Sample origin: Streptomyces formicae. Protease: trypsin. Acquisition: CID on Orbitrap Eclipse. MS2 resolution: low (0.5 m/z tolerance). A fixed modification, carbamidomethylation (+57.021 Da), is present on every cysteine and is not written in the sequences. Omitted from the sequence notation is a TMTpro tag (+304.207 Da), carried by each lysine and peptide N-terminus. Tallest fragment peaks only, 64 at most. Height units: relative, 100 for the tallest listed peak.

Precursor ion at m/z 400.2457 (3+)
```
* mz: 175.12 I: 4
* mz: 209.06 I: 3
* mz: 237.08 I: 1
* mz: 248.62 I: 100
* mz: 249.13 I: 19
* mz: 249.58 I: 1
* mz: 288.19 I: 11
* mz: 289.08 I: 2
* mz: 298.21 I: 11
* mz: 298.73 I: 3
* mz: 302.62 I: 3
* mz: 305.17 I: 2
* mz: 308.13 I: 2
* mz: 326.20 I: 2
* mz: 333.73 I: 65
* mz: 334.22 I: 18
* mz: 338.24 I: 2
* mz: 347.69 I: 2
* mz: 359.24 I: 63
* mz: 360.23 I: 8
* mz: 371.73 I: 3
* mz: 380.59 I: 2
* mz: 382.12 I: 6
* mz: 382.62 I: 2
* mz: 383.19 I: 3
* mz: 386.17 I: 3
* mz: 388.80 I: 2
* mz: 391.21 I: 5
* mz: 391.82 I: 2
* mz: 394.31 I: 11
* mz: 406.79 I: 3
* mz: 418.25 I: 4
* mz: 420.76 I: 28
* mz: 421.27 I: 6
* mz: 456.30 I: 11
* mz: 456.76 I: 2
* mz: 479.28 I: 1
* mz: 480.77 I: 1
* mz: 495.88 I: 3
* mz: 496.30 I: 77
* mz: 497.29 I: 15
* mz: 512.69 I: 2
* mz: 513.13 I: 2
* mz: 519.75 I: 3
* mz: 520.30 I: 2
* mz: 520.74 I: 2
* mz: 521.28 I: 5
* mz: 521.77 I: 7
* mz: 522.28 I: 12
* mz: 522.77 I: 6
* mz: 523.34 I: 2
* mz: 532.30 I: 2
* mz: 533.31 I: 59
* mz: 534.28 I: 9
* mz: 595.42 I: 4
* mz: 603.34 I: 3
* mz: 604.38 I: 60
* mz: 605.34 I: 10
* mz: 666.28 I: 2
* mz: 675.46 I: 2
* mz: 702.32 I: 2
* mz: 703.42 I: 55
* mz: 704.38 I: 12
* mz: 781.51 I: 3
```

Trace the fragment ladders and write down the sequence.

The precursor at m/z 400.2457, charge 3+, has a neutral mass of 1197.715 Da.

y ions read from the C-terminal end; the starting point is water plus a proton (19.018):
y1 175.12: +156.10 = R
y2 288.19: +113.07 = L/I
y3 359.24: +71.05 = A
y4 496.30: +137.06 = H
y5 595.42: +99.12 = V
y? 781.51: +186.09 = tentatively W, or A + D, or E + G, or S + V, order unknown
Interval from the last y ion to the full peptide (MH+): 417.21 = L/I with the terminal +304.21

b ladder, starting at 1.007 for a proton, read from the N-terminus:
b1 418.25: +417.24 = L/I with the terminal +304.21
b2 533.31: +115.06 = D
b3 604.38: +71.07 = A
b4 703.42: +99.04 = V

Matched to LDAVHALR, 1197.715 Da calc. These steps cannot tell L from I.

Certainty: confident, 99%
Peak identities: y1+ (175.12); y4++ (248.62); y2+ (288.19); y5++ (298.21); y6++ (333.73); y3+ (359.24); y3+ iso1 (360.23); y7++ (391.21); prec-H2O+++ (394.31); b1+ (418.25); b5++ (420.76); b6++ (456.30); y4+ (496.30); y4+ iso1 (497.29); b2+ (533.31); b2+ iso1 (534.28); y5+ (595.42); b3+ (604.38); b3+ iso1 (605.34); b4+ (703.42); b4+ iso1 (704.38); y7+ (781.51)